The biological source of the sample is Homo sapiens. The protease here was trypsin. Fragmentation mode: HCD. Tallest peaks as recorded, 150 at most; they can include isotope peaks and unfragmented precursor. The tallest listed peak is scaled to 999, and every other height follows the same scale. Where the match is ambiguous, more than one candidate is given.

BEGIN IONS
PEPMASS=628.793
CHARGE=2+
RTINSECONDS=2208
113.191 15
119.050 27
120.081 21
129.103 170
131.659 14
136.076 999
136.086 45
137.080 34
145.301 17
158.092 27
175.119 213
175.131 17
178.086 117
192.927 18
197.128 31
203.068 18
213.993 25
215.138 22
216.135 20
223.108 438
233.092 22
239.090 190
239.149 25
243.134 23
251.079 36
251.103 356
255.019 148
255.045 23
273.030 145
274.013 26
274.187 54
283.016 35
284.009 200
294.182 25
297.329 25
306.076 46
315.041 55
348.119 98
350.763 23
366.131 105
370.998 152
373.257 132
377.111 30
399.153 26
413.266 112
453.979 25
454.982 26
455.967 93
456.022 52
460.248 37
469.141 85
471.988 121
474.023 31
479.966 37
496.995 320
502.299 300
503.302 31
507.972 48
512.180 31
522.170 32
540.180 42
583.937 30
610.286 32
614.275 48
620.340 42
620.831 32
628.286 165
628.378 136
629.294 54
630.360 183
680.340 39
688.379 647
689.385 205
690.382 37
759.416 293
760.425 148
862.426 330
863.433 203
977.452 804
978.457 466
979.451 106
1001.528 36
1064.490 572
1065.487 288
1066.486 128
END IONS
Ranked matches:
  YSSC[Carbamidomethyl]AWEVVR [0.99]
PTMs: carbamidomethylation on C4 | Intensity explained: 36% | Backbone bonds with an ion: 7 of 9 | Observed mass: 1255.571 Da
Peak identities: imm Y (136.076) | imm Y isotope (137.080) | y1-NH3 (158.092) | y1 (175.119) | a2 (223.108) | b2-H2O (233.092) | b2 (251.103) | y2 (274.187) | y3 (373.257) | y4 (502.299) | y4 isotope (503.302) | y5 (688.379) | y5 isotope (689.385) | y6 (759.416) | y6 isotope (760.425)